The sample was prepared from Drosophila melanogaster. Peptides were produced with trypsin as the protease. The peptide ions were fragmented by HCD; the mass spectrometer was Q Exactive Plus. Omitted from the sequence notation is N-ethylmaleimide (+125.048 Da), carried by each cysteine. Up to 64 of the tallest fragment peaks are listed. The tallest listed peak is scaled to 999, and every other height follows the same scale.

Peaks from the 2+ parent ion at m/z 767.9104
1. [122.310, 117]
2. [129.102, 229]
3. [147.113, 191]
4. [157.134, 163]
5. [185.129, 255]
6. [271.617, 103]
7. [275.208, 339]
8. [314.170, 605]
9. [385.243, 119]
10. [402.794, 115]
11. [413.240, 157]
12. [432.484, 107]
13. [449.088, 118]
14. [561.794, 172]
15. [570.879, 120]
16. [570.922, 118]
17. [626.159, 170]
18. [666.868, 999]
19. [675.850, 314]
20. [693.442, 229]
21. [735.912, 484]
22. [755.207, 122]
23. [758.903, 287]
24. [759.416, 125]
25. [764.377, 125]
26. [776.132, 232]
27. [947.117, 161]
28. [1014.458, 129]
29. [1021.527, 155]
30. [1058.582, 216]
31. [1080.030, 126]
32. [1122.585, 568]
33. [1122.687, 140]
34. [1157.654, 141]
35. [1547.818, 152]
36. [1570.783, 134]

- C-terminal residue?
  Lysine, K.

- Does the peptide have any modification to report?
  Yes, it bears oxidation on M8.

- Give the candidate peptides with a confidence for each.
  LAEVTTQM(+15.99)QEIKK, 0.99

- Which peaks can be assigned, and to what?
  314.170 b3; 1122.585 y9; 735.912 precursor-64^2; 275.208 y2; 675.850 y11^2; 758.903 precursor-18^2; 185.129 b2; 129.102 y1-18; 1058.582 y9-64; 147.113 y1; 561.794 y9^2; 157.134 a2; 413.240 b4; 1021.527 y8; 1157.654 y10-64; 385.243 a4

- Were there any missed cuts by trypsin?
  It contains 1, located after K12.

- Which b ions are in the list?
  b2, b3 and b4.